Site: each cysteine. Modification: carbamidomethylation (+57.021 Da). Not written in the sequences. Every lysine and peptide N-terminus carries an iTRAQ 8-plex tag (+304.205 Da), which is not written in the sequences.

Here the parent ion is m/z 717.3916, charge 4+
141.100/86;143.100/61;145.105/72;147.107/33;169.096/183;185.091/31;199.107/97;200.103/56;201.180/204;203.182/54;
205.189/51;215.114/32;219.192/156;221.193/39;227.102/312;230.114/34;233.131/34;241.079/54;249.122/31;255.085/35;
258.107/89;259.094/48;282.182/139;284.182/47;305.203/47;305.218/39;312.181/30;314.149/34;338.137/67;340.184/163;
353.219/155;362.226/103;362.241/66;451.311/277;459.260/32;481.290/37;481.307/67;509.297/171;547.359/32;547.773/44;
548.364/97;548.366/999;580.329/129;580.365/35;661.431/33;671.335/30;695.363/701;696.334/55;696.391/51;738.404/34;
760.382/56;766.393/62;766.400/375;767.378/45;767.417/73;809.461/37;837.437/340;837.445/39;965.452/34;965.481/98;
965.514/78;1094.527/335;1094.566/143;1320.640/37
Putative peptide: GFADAAQEPELFTTAPALAIPK
Match confidence: 99%
PTMs: only the fixed ones | Formula: C118[13C]14H208N30[15N]2O38 | Monoisotopic mass: 2865.5738 Da | Precursor mass error: -12.7 ppm | Cleavages seen: 11 of 21 | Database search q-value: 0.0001 | Precursor neutral mass: 2865.537 Da | Residues whose order the peaks leave open: P9-E10, L11-I20
Marked peaks: 548.366 = y2 | 695.363 = b4 | 766.400 = b5 | 837.437 = b6 | 1094.527 = b8 | 227.102 = internal-EP | 451.311 = y1 | 169.096 = internal-AP | 509.297 = b2 | 340.184 = internal-PEL | 353.219 = internal-APAL | 282.182 = internal-PAL | 580.329 = b3 | 199.107 = internal-EP-CO | 258.107 = internal-QE | 141.100 = internal-AP-CO | 965.514 = b7 | 481.307 = a2 | 362.241 = b1 | 200.103 = internal-AQ | 1320.640 = b10 | 230.114 = internal-QE-CO | 738.404 = a5 | 249.122 = internal-FT

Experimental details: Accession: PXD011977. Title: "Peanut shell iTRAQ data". The sample was prepared from Arachis hypogaea. For digestion, trypsin was used. Which instrument? TripleTOF 5600.